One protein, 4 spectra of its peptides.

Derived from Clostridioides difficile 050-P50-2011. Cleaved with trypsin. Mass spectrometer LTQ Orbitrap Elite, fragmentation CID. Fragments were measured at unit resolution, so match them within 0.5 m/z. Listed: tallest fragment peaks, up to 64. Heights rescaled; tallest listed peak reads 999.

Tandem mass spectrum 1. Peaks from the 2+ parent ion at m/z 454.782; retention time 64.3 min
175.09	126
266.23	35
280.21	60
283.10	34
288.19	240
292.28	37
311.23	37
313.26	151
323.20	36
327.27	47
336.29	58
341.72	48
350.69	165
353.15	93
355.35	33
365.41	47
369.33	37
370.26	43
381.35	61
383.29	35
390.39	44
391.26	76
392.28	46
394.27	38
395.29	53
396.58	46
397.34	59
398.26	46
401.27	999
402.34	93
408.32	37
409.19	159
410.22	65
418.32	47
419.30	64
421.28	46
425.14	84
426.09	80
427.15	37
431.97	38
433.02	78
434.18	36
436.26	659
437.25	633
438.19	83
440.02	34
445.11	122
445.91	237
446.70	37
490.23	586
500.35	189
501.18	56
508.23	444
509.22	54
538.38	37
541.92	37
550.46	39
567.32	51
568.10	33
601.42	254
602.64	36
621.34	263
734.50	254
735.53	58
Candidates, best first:
* (-17.03)-QPVTVLLR 0.99
What each peak is: 175.09 is y1; 288.19 is y2; 401.27 is y3; 500.35 is y4; 601.42 is y5; 350.69 is y6²⁺; 409.19 is b4; 508.23 is b5; 621.34 is b6; 734.50 is b7; 383.29 is y3-H2O; 391.26 is b4-H2O; 490.23 is b5-H2O; 280.21 is a3; 445.91 is p-H2O²⁺; 402.34 is y3 iso1; 501.18 is y4 iso1; 509.22 is b5 iso1; 735.53 is b7 iso1

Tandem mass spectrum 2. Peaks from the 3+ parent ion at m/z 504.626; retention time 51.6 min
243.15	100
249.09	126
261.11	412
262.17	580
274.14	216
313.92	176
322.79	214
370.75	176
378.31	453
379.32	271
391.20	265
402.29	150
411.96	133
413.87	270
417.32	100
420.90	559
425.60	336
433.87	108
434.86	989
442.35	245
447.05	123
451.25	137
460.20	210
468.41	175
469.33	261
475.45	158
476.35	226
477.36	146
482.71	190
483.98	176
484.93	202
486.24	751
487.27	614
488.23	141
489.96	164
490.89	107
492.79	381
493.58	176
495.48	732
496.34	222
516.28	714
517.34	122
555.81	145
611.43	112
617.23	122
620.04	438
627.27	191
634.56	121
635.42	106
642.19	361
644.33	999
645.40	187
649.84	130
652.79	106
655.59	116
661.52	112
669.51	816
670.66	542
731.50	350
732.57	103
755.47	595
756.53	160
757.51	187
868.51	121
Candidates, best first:
* IRSVGELLQNQVR 0.99
What each peak is: 274.14 is y2; 402.29 is y3; 516.28 is y4; 644.33 is y5; 757.51 is y6; 642.19 is b6; 755.47 is b7; 378.31 is b7²⁺; 868.51 is b8; 434.86 is b8²⁺; 555.81 is b10²⁺; 620.04 is b11²⁺; 669.51 is b12²⁺; 627.27 is y5-NH3; 517.34 is y4 iso1; 645.40 is y5 iso1; 756.53 is b7 iso1

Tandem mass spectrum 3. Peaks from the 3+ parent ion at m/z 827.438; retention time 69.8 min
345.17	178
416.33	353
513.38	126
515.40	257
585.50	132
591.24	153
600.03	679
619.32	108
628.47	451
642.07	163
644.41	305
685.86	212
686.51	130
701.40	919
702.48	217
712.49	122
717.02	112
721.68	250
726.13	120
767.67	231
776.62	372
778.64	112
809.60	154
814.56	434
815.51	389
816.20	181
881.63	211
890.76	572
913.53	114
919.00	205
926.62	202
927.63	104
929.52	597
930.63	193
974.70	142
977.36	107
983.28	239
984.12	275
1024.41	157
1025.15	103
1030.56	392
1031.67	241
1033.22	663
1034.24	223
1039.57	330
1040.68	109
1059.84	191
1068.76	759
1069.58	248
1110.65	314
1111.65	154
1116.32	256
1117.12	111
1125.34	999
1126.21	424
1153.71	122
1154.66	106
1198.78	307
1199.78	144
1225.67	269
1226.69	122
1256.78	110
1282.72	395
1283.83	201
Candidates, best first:
* GDQIIKGDVIADGPATDLGEVALGR 0.99
What each peak is: 345.17 is y3; 416.33 is y4; 515.40 is y5; 644.41 is y6; 701.40 is y7; 814.56 is y8; 929.52 is y9; 1030.56 is y10; 1198.78 is y12; 600.03 is y12²⁺; 628.47 is y13²⁺; 685.86 is y14²⁺; 913.53 is y19²⁺; 926.62 is b9; 1039.57 is b10; 1110.65 is b11; 1225.67 is b12; 1282.72 is b13; 642.07 is b13²⁺; 726.13 is b15²⁺; 776.62 is b16²⁺; 890.76 is b18²⁺; 919.00 is b19²⁺; 1033.22 is b21²⁺; 1068.76 is b22²⁺; 1125.34 is b23²⁺; 1153.71 is b24²⁺; 717.02 is b15-H2O²⁺; 767.67 is b16-H2O²⁺; 881.63 is b18-H2O²⁺; 974.70 is b20-H2O²⁺; 1116.32 is b23-H2O²⁺; 712.49 is b7 or y15-H2O²⁺; 702.48 is y7 iso1; 927.63 is b9 iso1; 930.63 is y9 iso1; 1031.67 is y10 iso1; 1040.68 is b10 iso1; 1111.65 is b11 iso1; 1199.78 is y12 iso1; 1226.69 is b12 iso1; 1283.83 is b13 iso1

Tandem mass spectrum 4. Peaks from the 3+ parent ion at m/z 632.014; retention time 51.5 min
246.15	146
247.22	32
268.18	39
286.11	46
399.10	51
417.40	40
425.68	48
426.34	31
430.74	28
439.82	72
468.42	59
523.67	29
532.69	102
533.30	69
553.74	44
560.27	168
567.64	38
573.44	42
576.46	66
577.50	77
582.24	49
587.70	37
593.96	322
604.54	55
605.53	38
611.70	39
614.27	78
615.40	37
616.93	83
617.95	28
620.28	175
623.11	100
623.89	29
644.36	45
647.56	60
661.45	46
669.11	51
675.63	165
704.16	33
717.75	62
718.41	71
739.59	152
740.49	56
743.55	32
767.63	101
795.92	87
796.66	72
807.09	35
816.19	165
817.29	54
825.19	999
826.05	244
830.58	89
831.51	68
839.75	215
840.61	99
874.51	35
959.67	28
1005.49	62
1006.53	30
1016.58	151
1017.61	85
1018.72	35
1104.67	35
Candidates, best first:
* DTSLKVPHGESGIIVDVK 0.99
What each peak is: 246.15 is y2; 573.44 is y5; 743.55 is y7; 830.58 is y8; 959.67 is y9; 1016.58 is y10; 675.63 is y13²⁺; 739.59 is y14²⁺; 795.92 is y15²⁺; 839.75 is y16²⁺; 560.27 is y16³⁺; 593.96 is y17³⁺; 644.36 is b6; 468.42 is b9²⁺; 532.69 is b10²⁺; 576.46 is b11²⁺; 661.45 is b13²⁺; 767.63 is b15²⁺; 825.19 is b16²⁺; 874.51 is b17²⁺; 616.93 is y12-H2O²⁺; 286.11 is b3-H2O; 816.19 is b16-H2O²⁺; 1017.61 is y10 iso1

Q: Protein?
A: DNA-directed RNA polymerase subunit beta (rpoB, Q18CF1).

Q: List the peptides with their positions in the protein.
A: QPVTVLLR (189-196), IRSVGELLQNQVR (429-441), GDQIIKGDVIADGPATDLGEVALGR (746-770), DTSLKVPHGESGIIVDVK (887-904).

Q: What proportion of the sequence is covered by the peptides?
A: Covered residues: 64/1238 (5%).